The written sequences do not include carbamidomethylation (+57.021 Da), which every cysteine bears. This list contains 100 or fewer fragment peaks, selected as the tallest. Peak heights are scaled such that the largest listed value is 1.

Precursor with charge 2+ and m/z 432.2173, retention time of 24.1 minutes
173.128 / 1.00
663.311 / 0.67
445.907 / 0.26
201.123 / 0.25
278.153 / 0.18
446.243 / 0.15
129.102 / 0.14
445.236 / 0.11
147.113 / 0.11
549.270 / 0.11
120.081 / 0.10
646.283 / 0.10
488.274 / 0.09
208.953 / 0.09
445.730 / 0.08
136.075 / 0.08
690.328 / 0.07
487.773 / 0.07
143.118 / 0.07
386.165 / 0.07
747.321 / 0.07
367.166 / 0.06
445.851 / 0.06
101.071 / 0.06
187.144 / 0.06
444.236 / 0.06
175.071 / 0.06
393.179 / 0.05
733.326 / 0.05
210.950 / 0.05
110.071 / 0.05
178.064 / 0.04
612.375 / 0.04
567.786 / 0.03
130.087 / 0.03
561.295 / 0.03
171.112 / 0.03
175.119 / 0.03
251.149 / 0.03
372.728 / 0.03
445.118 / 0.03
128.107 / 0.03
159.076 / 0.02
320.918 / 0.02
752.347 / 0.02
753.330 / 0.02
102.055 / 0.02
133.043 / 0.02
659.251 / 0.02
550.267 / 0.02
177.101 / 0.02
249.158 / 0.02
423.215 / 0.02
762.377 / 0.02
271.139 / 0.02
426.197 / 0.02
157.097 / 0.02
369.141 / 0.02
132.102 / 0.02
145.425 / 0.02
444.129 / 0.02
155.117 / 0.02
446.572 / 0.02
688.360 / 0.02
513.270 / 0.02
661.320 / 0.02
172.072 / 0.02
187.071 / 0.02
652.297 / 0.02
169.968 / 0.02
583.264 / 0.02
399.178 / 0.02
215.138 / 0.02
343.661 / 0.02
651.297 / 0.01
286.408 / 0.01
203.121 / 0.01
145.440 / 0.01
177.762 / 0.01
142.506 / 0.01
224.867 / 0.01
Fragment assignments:
129.102: y1-H2O
130.087: y1-NH3
147.113: y1
157.097: internal GV
172.072: internal NG
173.128: a2
201.123: b2
271.139: internal VNG
278.153: y2
386.165: internal NGVD
393.179: y3
423.215: precursor-H2O 2+
549.270: y5
646.283: y6-NH3
663.311: y6
762.377: y7
Best candidate: TVNGVDMK
Match confidence: very high
Chemical formula: C35H62N10O13S; Theoretical neutral mass: 862.4219 Da; Matched intensity: 51%; Cleavages seen: 6 of 7; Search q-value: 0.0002; Taxon: Homo sapiens; Peptide ends: one end was not made by the enzyme

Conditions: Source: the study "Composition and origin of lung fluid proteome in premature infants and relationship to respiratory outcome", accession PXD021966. In terms of species, the sample is from Homo sapiens. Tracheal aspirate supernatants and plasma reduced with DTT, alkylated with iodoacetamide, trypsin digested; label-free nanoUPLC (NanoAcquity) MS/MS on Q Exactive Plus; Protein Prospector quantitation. Experimental condition: material: tracheal aspirate; clinical group: intubated premature infant with lung injury. Digested with trypsin. Fragmentation was carried out by HCD.